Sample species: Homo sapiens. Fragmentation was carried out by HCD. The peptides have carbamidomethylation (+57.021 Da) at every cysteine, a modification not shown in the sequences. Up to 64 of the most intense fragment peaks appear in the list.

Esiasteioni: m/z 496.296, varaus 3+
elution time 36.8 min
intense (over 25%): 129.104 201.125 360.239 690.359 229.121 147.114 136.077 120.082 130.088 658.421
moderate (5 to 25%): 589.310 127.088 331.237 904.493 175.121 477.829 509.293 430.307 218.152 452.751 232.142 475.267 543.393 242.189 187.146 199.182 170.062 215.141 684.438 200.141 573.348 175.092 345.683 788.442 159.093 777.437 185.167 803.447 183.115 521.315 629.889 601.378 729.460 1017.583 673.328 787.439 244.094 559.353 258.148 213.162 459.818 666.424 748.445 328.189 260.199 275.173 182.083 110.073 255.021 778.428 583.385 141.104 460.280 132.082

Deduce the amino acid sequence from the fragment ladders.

The uncharged mass of the precursor at m/z 496.296 (3+) is 1485.866 Da.

From the C-terminus, the y series, with water plus one proton (19.018) as its origin:
y1 175.121: +156.103 = R
y2 232.142: +57.021 = G
y3 360.239: +128.097 = K
y4 475.267: +115.028 = D
y5 589.310: +114.043 = N
y6 690.359: +101.049 = T
y7 803.447: +113.088 = L/I
y8 904.493: +101.046 = T
y9 1017.583: +113.090 = L/I
End of the y ladder to MH+: 469.29 = an unassigned stretch

That gives <469.29>LTLTNDKGR; these steps do not settle the rest. Each L may be isoleucine.

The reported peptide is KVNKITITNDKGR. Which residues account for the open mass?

Gap 469.29 -> KVNK (469.301)
Calculated mass 1485.863 Da; observed 1485.866 Da.

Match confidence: fairly high
Fragment assignments:
- 175.121: y1
- 232.142: y2
- 345.683: y6 2+
- 360.239: y3
- 452.751: y8 2+
- 475.267: y4
- 509.293: y9 2+
- 589.310: y5
- 673.328: y6-NH3
- 690.359: y6
- 803.447: y7
- 904.493: y8
- 1017.583: y9